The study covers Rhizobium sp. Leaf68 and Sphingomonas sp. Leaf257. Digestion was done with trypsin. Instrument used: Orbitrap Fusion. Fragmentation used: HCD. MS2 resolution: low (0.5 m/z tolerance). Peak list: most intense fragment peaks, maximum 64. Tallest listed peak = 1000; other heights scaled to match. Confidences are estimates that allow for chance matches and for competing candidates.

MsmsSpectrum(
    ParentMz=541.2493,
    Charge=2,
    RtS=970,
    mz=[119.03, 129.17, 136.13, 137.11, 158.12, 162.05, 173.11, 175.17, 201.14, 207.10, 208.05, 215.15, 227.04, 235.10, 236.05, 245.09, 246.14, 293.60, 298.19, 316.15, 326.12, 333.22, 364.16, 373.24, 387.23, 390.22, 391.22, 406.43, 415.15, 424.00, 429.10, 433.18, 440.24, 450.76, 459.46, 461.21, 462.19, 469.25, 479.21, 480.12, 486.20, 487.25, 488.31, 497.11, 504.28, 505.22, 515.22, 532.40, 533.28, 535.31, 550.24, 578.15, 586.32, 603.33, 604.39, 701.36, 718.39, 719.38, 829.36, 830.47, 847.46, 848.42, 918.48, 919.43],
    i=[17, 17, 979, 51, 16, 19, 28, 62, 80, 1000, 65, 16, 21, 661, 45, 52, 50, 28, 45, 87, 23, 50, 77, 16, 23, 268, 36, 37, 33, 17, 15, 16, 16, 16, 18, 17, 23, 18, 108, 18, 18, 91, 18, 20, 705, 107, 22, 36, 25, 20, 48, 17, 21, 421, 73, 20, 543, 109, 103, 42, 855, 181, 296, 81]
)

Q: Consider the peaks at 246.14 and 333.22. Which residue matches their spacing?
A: The residue matching the gap of 87.08 is serine (S), residue mass 87.03.

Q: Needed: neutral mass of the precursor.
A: First m/z − 1.00728, then × 2: 1080.484 Da.

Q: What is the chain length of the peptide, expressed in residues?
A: The peptide is 10 residues long.

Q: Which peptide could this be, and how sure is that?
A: YAEDVNGSAR - 99%

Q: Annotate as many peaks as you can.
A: {"a2": 207.10, "y8": 847.46, "y5": 504.28, "b2": 235.10, "y7": 718.39, "y6": 603.33, "y9": 918.48, "y4": 390.22, "y8 iso1": 848.42, "y7 iso1": 719.38, "b4": 479.21, "y5 iso1": 505.22, "y8-H2O": 829.36, "y5-NH3": 487.25, "y3-NH3": 316.15, "y9 iso1": 919.43, "b3": 364.16, "y6 iso1": 604.39, "y1": 175.17, "y3": 333.22, "y2": 246.14, "a5": 550.24, "precursor-H2O(2+)": 532.40, "y4 iso1": 391.22, "b4-NH3": 462.19, "y6-NH3": 586.32, "b4 iso1": 480.12, "y5-NH3 iso1": 488.31}

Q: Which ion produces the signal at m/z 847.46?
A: The m/z 847.46 peak is y8, meaning the last 8 residues (EDVNGSAR), charge 1+.

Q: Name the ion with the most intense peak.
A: The ion a2 gives the peak at m/z 207.10; it corresponds to the first 2 residues (YA), charge 1+, minus CO.

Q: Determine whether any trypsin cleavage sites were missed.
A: None.

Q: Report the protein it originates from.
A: Phosphoribosylformylglycinamidine synthase subunit PurQ (purQ, A0A7Y7QV84, Sphingomonas sanguinis), residues 168 to 177.